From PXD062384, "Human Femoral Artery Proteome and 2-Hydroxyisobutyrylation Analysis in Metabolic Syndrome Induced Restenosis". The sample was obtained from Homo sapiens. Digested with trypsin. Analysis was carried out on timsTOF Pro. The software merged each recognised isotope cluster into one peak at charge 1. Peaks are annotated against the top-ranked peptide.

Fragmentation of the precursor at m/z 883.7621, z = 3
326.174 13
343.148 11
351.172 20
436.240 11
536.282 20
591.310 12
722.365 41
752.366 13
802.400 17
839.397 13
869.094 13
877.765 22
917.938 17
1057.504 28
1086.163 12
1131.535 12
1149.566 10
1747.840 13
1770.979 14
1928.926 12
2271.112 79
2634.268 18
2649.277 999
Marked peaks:
536.28 y4
722.37 y5
839.40 b17++
877.77 parent-H2O+++
1057.50 b20++
1131.54 b12-H2O
1149.57 b12
1928.93 y17-NH3
2271.11 y20
2649.28 parent
Possible peptides:
1. GPSHPLDLGTSSPN(deam)TSQIHWTPYR | 40%
2. GPSHPLDLGTSSPNTSQ(deam)IHWTPYR | 15%
Same sequence; the site is what is uncertain.
Precursor neutral mass: 2648.264 Da